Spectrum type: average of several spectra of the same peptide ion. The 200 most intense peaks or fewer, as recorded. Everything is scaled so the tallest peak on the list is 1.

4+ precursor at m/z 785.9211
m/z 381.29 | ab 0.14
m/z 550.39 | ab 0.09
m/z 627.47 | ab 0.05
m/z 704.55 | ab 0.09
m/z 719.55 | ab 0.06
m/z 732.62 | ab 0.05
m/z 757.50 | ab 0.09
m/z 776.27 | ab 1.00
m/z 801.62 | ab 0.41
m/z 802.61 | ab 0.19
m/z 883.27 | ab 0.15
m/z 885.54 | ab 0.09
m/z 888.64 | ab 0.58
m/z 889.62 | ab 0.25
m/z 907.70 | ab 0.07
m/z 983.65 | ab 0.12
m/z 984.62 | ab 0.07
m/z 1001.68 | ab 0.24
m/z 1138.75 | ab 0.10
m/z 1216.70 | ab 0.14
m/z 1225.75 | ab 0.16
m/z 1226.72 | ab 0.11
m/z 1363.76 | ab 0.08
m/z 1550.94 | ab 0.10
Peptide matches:
* INVGSTANDKPIPAPDPEVSHISPPLSFIK 90%
PTMs: none | Elemental formula: C142H226N36O44 | Residues the ladder does not order: I1-N8, D9-D16, P17-V19, P25-L26, S27-K30
Ions assigned: 704.55 y6; 801.62 y7; 888.64 y8; 1001.68 y9; 1138.75 y10; 1225.75 y11; 1550.94 y14; 776.27 y14^2+; 757.50 b8; 883.27 b26^3+; 550.39 y15-H2O^3+ or y15-NH3^3+; 983.65 y9-H2O or b10-NH3; 802.61 y7 isotope; 889.62 y8 isotope; 1226.72 y11 isotope

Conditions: The sample originates from Zea mays. Fragmentation | HCD. The fragment scans are low resolution (about ±0.5 m/z).